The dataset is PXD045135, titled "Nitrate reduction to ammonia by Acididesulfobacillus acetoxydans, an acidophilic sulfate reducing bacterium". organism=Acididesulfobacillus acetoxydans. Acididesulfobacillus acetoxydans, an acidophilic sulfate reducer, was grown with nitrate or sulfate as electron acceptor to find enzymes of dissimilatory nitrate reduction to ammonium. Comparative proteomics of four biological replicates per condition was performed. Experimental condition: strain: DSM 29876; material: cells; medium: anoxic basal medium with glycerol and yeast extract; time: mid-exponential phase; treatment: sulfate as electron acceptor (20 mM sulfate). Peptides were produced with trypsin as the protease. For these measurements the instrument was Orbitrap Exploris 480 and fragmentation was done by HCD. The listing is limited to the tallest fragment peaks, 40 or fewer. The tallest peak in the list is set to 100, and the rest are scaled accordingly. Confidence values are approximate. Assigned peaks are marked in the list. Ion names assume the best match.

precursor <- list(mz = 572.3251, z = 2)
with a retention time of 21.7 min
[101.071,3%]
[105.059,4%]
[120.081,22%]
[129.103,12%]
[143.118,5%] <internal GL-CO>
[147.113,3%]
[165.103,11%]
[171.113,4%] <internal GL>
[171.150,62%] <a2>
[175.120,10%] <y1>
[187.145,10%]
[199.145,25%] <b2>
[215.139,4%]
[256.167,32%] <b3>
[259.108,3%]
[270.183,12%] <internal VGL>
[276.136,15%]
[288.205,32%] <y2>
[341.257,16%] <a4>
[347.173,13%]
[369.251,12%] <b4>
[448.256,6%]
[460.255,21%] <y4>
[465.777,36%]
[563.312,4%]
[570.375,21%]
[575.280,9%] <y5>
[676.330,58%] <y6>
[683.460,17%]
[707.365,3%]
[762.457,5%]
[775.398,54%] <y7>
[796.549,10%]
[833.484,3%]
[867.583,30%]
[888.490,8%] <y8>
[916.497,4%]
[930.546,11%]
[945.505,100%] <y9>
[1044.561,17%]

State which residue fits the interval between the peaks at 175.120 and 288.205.
A gap of 113.085 fits leucine or isoleucine (L/I), residue mass 113.084.

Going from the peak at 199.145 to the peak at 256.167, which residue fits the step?
Gap: 57.022 | Match: glycine (G) | Residue mass: 57.021

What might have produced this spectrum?
VVGLVTDGDLR
Certainty: almost certain, 99%

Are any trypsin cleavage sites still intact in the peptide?
None were missed.

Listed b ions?
b2, b3 and b4.

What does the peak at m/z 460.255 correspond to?
At m/z 460.255: y4, corresponding to the last 4 residues (GDLR), charge 1+.

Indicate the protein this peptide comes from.
CBS domain protein (DEACI_0430, A0A8S0WVR3), residues 43 to 53.